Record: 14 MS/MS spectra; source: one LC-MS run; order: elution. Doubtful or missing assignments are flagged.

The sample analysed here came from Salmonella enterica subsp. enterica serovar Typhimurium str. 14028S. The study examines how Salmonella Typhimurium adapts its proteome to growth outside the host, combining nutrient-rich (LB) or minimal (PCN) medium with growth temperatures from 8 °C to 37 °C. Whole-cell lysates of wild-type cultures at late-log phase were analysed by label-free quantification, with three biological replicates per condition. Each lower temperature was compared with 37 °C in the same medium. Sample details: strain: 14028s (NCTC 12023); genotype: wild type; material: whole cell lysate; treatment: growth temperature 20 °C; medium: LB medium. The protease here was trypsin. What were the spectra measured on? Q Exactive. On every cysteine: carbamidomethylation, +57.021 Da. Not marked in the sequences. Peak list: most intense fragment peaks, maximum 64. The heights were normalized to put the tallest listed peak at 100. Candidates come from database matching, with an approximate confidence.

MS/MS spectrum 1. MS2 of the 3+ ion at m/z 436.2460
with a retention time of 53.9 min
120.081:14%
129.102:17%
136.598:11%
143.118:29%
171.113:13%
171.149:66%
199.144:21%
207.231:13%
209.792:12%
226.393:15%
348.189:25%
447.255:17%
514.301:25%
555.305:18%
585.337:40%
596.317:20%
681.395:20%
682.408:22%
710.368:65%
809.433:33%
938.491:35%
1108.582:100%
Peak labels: 596.317 y5; 710.368 y6; 809.433 y7; 938.491 y8; 1108.582 y10; 199.144 b2; 171.149 a2; 143.118 internal GL-CO; 171.113 internal GL
ID: VVGLEVNANHVR - 90%
Calculated monoisotopic mass: 1305.7153 Da
Explained intensity: 61%
Order not shown by the fragments: G3-L4, A8-R12

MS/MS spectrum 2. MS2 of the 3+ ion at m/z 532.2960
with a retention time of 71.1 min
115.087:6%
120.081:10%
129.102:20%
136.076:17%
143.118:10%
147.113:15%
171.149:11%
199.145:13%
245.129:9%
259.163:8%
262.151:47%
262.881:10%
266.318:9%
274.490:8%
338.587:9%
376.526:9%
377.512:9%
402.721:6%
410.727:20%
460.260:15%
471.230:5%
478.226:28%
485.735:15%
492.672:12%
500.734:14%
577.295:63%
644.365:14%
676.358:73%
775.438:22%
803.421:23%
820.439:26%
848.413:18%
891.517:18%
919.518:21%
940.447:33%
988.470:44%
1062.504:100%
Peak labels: 262.151 y2; 478.226 y4; 577.295 y5; 676.358 y6; 775.438 y7; 820.439 b6; 410.727 b6++; 919.518 b7; 460.260 b7++; 803.421 b6-NH3; 891.517 a7; 171.149 internal VV-CO; 199.145 internal VV; 245.129 internal PF; 120.081 F immonium; 136.076 Y immonium
ID: KRPFYQVVVTDSR - 90%
Calculated monoisotopic mass: 1593.8627 Da
Explained intensity: 53%
Order not shown by the fragments: K1-Q6, T10-D11, S12-R13

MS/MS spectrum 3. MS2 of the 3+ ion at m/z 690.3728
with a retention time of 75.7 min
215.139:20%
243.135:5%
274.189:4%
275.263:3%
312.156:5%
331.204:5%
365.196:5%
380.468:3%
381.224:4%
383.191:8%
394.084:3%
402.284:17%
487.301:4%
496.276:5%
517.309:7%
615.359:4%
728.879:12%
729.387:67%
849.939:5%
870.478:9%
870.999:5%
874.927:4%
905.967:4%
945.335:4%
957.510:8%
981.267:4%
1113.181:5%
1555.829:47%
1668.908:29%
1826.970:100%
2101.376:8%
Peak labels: 402.284 y3; 517.309 y4; 729.387 y6; 365.196 y6++; 728.879 y12++; 1555.829 y13; 1668.908 y14; 870.478 y15++; 1826.970 y16; 243.135 b2; 312.156 b3-H2O; 383.191 b4-H2O; 496.276 b5-H2O; 215.139 a2
ID: ELSALVNRDLTQPDDVRK - 90%
Calculated monoisotopic mass: 2068.0913 Da
Explained intensity: 81%
Order not shown by the fragments: E1-L2, N7-Q12, P13-D14, V16-K18

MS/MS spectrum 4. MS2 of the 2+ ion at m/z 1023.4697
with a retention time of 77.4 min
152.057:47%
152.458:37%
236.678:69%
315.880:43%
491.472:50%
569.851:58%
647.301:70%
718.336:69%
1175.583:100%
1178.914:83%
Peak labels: 647.301 y6; 718.336 y7; 1175.583 y12
ID: YTEADQYGSTVIAGEDAQK - 60%; none of these - 40%

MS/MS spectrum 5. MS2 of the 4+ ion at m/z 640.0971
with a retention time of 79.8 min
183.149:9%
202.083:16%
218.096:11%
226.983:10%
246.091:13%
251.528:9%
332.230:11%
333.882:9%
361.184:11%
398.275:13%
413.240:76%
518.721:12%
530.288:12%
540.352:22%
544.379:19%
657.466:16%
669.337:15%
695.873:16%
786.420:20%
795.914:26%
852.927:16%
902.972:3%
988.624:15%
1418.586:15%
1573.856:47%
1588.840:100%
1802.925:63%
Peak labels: 332.230 y3; 544.379 y5; 657.466 y6; 695.873 y13++; 1588.840 y15; 530.288 y15+++; 202.083 b2; 398.275 internal KGVL
ID: NSDIAAKGVLPTCQDTGTAIIVGKK - 90%
Calculated monoisotopic mass: 2556.3581 Da
Explained intensity: 34%
Order not shown by the fragments: N1-S2, D3-L10, P11-T12, C13-A19, I21-V22, G23-K25

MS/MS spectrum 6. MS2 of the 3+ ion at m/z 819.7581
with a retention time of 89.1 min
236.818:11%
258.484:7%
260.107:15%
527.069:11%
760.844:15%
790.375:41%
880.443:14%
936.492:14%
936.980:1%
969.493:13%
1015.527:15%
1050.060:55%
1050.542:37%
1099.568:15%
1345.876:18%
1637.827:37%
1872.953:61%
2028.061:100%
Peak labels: 790.375 y7; 936.492 y16++; 2028.061 y18; 1050.060 y19++; 1099.568 y20++; 260.107 b3
ID: AGMVAGVIVNRTQQEIPNAETMK - 60%; none of these - 40%

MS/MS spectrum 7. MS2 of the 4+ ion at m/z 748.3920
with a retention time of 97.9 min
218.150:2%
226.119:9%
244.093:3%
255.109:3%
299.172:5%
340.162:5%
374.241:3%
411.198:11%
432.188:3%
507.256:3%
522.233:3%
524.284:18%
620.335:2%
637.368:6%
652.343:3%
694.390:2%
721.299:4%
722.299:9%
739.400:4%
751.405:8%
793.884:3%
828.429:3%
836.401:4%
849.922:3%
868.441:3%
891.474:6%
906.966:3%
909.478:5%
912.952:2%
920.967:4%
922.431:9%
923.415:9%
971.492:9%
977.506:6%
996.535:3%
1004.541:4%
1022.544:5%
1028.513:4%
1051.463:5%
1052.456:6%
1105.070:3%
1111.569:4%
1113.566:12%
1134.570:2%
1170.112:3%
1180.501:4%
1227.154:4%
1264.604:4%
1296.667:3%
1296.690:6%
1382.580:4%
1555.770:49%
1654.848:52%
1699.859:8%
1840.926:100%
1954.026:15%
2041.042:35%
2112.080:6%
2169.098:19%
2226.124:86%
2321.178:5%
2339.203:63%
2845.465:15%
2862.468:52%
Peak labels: 218.150 y2; 374.241 y4; 739.400 y7; 868.441 y8; 996.535 y9; 1111.569 y10; 620.335 y11++; 1296.690 y12; 1555.770 y14; 1654.848 y15; 1840.926 y16; 920.967 y16++; 1954.026 y17; 977.506 y17++; 2041.042 y18; 2112.080 y19; 2169.098 y20; 2226.124 y21; 1113.566 y21++; 2339.203 y22; 1170.112 y22++; 2862.468 y27; 226.119 b3; 652.343 b7; 2321.178 y22-H2O; 2845.465 y27-NH3; 522.233 b6-NH3; 299.172 internal NAI; 340.162 internal PQN; 411.198 internal APQN; 524.284 internal PQNAI; 637.368 internal PQNAII
ID: GAPQNAIIGGASLWVMQGKDKETYTGVAK - 99%
Calculated monoisotopic mass: 2989.5331 Da
Explained intensity: 80%
Order not shown by the fragments: G1-A2, Q4-I7, M16-Q17, T23-T25, G26-V27, A28-K29

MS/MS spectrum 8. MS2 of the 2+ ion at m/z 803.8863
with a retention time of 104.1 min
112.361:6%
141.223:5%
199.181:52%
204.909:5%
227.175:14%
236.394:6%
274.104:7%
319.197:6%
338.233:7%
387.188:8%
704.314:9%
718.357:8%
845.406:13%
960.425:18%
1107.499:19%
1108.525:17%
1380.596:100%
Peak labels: 319.197 y3; 845.406 y7; 960.425 y8; 1107.499 y9; 1380.596 y12; 227.175 b2; 199.181 a2; 274.104 internal SDA; 387.188 internal ISDA
ID: LISDAFDSEYFATK - 90%
Calculated monoisotopic mass: 1605.7563 Da
Explained intensity: 79%
Order not shown by the fragments: S3-A5, S8-F11, A12-K14

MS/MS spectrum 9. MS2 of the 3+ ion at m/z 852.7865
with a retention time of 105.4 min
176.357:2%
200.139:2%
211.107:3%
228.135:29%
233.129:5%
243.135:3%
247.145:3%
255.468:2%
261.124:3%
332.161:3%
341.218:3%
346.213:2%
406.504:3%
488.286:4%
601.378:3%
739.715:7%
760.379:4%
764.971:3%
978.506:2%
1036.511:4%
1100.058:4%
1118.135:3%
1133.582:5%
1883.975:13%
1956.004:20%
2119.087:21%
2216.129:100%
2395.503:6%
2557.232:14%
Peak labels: 488.286 y4; 601.378 y5; 2119.087 y19; 2216.129 y20; 228.135 b2; 341.218 b3; 1956.004 b18; 978.506 b18++; 1100.058 y20-NH3++; 211.107 b2-NH3; 200.139 a2; 233.129 internal PY-CO; 261.124 internal PY; 332.161 internal PYA
ID: INIPYAGLDEQSGDRNVLLNLNK - 60%; none of these - 40%

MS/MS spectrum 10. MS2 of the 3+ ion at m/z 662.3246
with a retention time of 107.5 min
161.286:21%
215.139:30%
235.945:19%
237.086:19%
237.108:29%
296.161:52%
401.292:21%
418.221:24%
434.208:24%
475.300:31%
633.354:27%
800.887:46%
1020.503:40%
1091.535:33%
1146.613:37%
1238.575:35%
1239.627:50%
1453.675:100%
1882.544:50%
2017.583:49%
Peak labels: 475.300 y4; 1020.503 y9; 1091.535 y10; 800.887 y14++; 296.161 b3-H2O; 215.139 a2; 434.208 internal AFSQ
ID: ELAAFSQFASDLDDATRK - 90%
Calculated monoisotopic mass: 1983.9538 Da
Explained intensity: 35%
Order not shown by the fragments: E1-A4, F5-F8, S10-D14, A15-K18

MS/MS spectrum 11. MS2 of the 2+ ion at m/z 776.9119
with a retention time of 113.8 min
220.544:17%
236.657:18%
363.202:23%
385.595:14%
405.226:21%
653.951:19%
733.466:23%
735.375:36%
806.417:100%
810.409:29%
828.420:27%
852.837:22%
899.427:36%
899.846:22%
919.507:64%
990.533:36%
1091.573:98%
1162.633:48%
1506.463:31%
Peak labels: 735.375 y7; 806.417 y8; 919.507 y9; 990.533 y10; 1091.573 y11; 1162.633 y12
ID: GIGYATALAFVDAGAR - 90%
Calculated monoisotopic mass: 1551.8045 Da
Explained intensity: 56%
Order not shown by the fragments: G1-Y4, F10-R16

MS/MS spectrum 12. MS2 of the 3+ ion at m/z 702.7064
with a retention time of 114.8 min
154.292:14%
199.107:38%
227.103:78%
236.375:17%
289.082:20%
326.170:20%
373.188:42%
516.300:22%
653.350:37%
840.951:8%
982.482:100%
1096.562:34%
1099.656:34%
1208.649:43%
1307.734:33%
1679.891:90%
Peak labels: 516.300 y4; 653.350 y5; 982.482 y8; 1208.649 y10; 1307.734 y11; 1679.891 y14; 227.103 b2; 326.170 b3; 199.107 a2; 373.188 internal PFQ
ID: PEVTPFQVLIVDDHPLMR - 90%
Calculated monoisotopic mass: 2105.0979 Da
Explained intensity: 80%
Order not shown by the fragments: P1-E2, P5-Q7, V11-D13, P15-R18

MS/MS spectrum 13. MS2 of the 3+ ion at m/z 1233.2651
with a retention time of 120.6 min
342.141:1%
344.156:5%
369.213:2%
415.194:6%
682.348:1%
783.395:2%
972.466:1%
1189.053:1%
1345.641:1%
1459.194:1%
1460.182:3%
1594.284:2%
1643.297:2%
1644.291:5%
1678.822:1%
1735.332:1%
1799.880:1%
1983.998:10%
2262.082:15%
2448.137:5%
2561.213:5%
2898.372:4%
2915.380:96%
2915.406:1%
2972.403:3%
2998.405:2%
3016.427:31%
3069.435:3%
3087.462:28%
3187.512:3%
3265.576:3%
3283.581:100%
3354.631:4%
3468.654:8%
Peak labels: 1799.880 y16; 1983.998 y18; 2262.082 y20; 1189.053 y21++; 2448.137 y22; 2561.213 y23; 1345.641 y24++; 2915.380 y26; 3016.427 y27; 3087.462 y28; 3283.581 y30; 3354.631 y31; 3468.654 y32; 344.156 b3; 415.194 b4; 682.348 b7; 783.395 b8; 2898.372 y26-NH3; 2998.405 y27-H2O; 3069.435 y28-H2O; 3265.576 y30-H2O; 2972.403 b28-NH3; 369.213 internal PVAT
ID: TQNAPVATPQELADYDAIIFGTPTRFGNMSGQMR - 90%
Calculated monoisotopic mass: 3696.7665 Da
Explained intensity: 94%
Order not shown by the fragments: T1-Q2, P5-V6, P9-Q10, Y15-D16, A17-I18, I19-R34

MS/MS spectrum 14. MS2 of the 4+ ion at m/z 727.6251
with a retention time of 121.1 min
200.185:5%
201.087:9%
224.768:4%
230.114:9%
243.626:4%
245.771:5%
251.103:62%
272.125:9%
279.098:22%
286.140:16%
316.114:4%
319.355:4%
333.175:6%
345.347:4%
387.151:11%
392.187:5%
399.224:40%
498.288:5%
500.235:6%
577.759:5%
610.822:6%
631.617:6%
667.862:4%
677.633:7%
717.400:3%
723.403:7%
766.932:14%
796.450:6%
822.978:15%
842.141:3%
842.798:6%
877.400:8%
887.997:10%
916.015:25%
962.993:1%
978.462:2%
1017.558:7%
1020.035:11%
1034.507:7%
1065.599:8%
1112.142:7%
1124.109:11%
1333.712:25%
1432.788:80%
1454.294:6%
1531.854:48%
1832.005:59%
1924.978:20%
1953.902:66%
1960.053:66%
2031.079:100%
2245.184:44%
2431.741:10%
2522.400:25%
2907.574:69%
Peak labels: 333.175 y3; 610.822 y10++; 1333.712 y11; 1432.788 y12; 1531.854 y13; 822.978 y14++; 916.015 y16++; 1960.053 y17; 2031.079 y18; 1065.599 y19++; 2245.184 y20; 279.098 b2; 392.187 b3; 877.400 b8; 251.103 a2; 201.087 internal AE; 272.125 internal DGV; 286.140 internal LDG; 316.114 internal EGE; 387.151 internal DGVD; 399.224 internal GELV
ID: DYLDGVDVAEGELVVLENVRFNKGEK - 99%
Calculated monoisotopic mass: 2906.4662 Da
Explained intensity: 59%
Order not shown by the fragments: D1-Y2, D4-V6, G11-E12, E17-K23, G24-K26